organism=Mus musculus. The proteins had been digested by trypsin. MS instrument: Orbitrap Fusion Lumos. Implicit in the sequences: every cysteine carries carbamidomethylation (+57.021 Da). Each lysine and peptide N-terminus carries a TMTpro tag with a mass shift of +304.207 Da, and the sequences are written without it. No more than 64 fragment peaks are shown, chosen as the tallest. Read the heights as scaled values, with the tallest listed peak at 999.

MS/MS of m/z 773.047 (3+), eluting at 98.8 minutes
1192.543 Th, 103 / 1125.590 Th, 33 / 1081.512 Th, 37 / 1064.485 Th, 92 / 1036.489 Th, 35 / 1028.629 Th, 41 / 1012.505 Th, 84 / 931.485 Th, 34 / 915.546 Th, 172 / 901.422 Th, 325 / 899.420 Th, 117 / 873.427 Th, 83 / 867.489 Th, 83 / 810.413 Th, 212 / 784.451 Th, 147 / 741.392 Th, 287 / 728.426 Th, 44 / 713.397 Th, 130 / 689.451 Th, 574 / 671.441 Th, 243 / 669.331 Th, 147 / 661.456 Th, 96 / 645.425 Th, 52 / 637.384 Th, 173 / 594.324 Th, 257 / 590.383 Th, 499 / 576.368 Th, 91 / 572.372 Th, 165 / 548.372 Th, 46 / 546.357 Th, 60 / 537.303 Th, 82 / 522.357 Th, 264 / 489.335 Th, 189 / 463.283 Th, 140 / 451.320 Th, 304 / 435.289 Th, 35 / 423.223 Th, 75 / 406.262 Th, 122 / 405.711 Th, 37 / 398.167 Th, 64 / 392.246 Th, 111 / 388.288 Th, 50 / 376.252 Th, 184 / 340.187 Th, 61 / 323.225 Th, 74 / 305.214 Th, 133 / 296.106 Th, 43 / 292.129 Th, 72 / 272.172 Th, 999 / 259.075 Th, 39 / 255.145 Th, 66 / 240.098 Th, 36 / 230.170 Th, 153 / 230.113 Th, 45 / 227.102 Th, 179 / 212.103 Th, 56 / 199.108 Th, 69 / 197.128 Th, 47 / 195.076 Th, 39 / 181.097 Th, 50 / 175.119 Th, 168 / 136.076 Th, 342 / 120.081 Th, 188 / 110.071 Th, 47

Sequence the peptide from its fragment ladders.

Precursor: m/z 773.047; charge: 3+; neutral mass: 2316.119 Da.

The y series goes from the C-terminus, and its starting value is water plus a proton (19.018):
y1 175.119: +156.101 = R
y2 272.172: +97.053 = P
y? 669.331: +397.159 = residues left unassigned
y? 899.420: +230.089 = a gap that may be E + T, or M + V (this step gives no order)
y? 1012.505: +113.085 = L/I
y? 1125.590: +113.085 = L/I
Subtracting the last y ion from MH+: 1191.54 = residues left unassigned

b series | from N-terminus | start H+ (1.007):
b1 406.262: +405.255 = T with the terminal +304.21
b2 537.303: +131.041 = M
b3 594.324: +57.021 = G
b4 741.392: +147.068 = F
b5 901.422: +160.030 = C(+57.02)
b6 1064.485: +163.063 = Y
b7 1192.543: +128.058 = Q

These singly charged ions give only part of the sequence: TMGFCYQLL(230.089 Da)(397.159 Da)PR. Mass does not tell L from I, so L stands for either.

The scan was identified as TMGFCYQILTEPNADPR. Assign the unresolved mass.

The gap of 230.089 is TE, calculated 230.090.
The gap of 397.159 is PNAD, calculated 397.160.
Peptide mass: 2316.120 Da (calculated).

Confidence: 99%
Fragment ions: 120.081: imm. F | 136.076: imm. Y | 175.119: y1 | 255.145: y2-NH3 | 272.172: y2 | 305.214: cleaved tag | 398.167: internal PNAD | 406.262: b1 | 537.303: b2 | 594.324: b3 | 669.331: y6 | 713.397: a4 | 741.392: b4 | 873.427: a5 | 899.420: y8 | 901.422: b5 | 1012.505: y9 | 1036.489: a6 | 1064.485: b6 | 1125.590: y10 | 1192.543: b7